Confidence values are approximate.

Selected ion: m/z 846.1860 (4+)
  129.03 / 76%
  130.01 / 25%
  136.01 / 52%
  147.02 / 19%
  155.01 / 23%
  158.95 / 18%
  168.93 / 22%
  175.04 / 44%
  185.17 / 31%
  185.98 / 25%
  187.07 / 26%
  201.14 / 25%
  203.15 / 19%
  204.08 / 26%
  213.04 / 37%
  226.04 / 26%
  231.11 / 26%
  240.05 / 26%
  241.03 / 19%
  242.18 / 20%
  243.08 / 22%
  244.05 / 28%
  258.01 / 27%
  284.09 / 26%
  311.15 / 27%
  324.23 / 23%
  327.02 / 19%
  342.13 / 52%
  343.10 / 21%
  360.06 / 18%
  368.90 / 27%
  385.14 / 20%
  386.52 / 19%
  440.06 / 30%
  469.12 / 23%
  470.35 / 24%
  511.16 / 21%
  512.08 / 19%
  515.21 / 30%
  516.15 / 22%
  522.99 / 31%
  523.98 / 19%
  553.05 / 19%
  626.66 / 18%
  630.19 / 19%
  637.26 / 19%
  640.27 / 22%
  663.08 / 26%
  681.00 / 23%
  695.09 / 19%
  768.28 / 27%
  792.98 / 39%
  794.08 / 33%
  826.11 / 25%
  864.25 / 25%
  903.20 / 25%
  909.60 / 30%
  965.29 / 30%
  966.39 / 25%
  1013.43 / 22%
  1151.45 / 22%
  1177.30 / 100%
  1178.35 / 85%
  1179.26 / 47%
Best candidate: ETELPAAAEPGAENALTLQGLKPDTAYDLQVR
Confidence: strong
Formula: C147H237N39O52
Calculated monoisotopic mass: 3380.7100 Da
Intensity explained: 33%
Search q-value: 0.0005
Order not fixed by the main ion series: E1-T2, L4-L16, T17-K22, L29-V31
Interpreted peaks: immonium Y (136.01); y1 (175.04); b2-H2O (213.04); b2 (231.11); y4(2+) (258.01); b3 (360.06); y3-NH3 (385.14); y4 (515.21); y5 (630.19); y6 (792.98); y7 (864.25); y16(2+) (909.60); y8 (965.29); b23(2+) (1151.45); y10 (1177.30); y10 M+1 (1178.35)

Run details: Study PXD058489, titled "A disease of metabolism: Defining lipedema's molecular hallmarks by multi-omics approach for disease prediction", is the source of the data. The sample derives from Homo sapiens. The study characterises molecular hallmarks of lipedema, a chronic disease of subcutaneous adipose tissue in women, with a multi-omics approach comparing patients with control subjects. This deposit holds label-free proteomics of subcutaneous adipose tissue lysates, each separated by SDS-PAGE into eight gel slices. Conditions of this sample: run type: fraction series; material: subcutaneous adipose tissue; fraction: gel slice 1. The digest was prepared with trypsin. The instrument was Orbitrap Fusion Lumos. Expect fragment mass errors of up to 0.5 m/z.